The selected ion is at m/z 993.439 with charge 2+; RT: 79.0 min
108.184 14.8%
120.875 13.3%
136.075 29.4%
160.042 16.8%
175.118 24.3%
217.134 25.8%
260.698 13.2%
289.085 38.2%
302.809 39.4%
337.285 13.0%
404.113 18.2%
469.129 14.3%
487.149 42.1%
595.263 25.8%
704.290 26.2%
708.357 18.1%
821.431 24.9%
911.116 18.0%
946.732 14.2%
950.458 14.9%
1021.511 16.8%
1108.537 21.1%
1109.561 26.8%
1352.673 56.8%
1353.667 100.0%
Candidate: [Formyl]-MEDTEPFSAELLSAMMR
Certainty: probable
Modified residues: formylation on the N-terminus
Calculated monoisotopic mass: 1984.8580 Da
Explained intensity: 45%
Backbone bonds with an ion: 10 of 16
Observed mass: 1984.863 Da
Explained peaks:
175.12 y1
595.26 y5
708.36 y6
821.43 y7
1021.51 y9
1108.54 y10
1352.67 y12
160.04 b1
289.09 b2
404.11 b3
487.15 b4-H2O

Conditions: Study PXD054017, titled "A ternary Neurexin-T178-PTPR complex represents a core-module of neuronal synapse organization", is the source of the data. Species in the dataset: Mus musculus and Rattus norvegicus. The sample: genotype: T178B knockdown (shRNA); treatment: affinity purification with anti-PTPRS; method: Q Exactive HF-X, HCD top25. Protein cleavage by trypsin.